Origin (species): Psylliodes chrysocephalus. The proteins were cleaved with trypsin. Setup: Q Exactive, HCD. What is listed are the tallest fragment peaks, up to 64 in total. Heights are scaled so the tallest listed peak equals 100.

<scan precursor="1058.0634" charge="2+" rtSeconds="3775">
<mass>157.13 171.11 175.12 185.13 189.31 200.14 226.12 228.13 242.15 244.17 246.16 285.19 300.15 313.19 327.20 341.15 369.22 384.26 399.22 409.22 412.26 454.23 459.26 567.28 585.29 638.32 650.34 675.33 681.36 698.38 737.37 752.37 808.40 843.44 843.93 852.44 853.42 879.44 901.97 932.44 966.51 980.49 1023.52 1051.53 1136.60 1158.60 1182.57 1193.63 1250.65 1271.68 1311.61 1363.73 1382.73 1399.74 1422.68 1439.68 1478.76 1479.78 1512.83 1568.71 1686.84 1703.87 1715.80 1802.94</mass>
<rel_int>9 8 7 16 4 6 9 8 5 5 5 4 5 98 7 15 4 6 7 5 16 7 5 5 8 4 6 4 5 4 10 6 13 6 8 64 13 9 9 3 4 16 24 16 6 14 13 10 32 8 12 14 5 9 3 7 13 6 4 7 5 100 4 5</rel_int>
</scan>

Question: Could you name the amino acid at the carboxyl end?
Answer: Arginine, symbol R.

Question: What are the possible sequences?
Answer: ALQVPQDLGGLGLTNTQYAR
Confidence: 0.99
Other possibilities: nothing close

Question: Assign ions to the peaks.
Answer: 157.13 -> a2, 171.11 -> int(LG), 175.12 -> y1, 185.13 -> b2, 200.14 -> int(QV-CO), 226.12 -> int(PQ), 228.13 -> int(QV), 242.15 -> int(LQ), 246.16 -> y2, 285.19 -> a3, 313.19 -> b3, 341.15 -> int(PQD), 384.26 -> a4, 409.22 -> y3, 412.26 -> b4, 638.32 -> y5, 752.37 -> y6, 843.44 -> y16-H2O(2+), 843.93 -> y16-NH3(2+), 852.44 -> y16(2+), 853.42 -> y7, 901.97 -> y17(2+), 966.51 -> y8, 1023.52 -> y9, 1136.60 -> y10, 1193.63 -> y11, 1250.65 -> y12, 1478.76 -> y14, 1686.84 -> y16-NH3, 1703.87 -> y16, 1802.94 -> y17

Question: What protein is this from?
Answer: Very long-chain specific acyl-CoA dehydrogenase, mitochondrial (PSYICH_LOCUS4411, A0A9P0CMP5), residues 120 to 139.

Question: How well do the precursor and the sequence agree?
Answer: m/z calculated: 1058.0633. Resulting error: +0.1 ppm.